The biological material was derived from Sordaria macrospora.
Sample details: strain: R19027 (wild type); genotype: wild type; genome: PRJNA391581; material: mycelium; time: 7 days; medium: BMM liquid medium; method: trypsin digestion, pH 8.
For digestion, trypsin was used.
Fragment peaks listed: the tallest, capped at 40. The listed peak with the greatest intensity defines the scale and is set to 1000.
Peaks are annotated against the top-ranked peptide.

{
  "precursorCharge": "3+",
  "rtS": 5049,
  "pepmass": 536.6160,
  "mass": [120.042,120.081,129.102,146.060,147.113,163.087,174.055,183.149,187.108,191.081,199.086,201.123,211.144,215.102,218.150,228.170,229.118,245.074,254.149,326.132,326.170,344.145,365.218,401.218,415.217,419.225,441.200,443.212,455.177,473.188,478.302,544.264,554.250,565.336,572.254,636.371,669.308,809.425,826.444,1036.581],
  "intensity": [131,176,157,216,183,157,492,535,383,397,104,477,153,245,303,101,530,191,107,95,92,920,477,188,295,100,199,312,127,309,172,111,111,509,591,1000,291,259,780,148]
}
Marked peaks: 147.11 y1, 218.15 y2, 365.22 y3, 478.30 y4, 565.34 y5, 636.37 y6, 826.44 y7, 1036.58 y9, 229.12 b2, 344.15 b3, 443.21 b4, 572.25 b5, 669.31 b6, 129.10 y1-H2O, 809.43 y7-NH3, 326.13 b3-H2O, 554.25 b5-H2O, 201.12 a2, 415.22 a4, 544.26 a5, 183.15 int PI-CO, 187.11 int DV-CO, 211.14 int PI, 215.10 int DV, 245.07 int ED, 326.17 int VEP, 401.22 int PIW(+3.99), 419.23 int ASLF, 441.20 int DVEP, 473.19 int EDVE, 120.08 imm(F)
Candidate: VEDVEPIW(+3.99)ASLFAK
Est. probability: 0.90
Mods: oxidation to kynurenine on W8 | Chemical formula: C75H114N16O23 | Monoisotopic mass: 1606.8243 Da | From protein: Large ribosomal subunit protein P1 (SMACR_05520, A0A8S8ZTY9) | Protein positions: 36-49 | Organism: Sordaria macrospora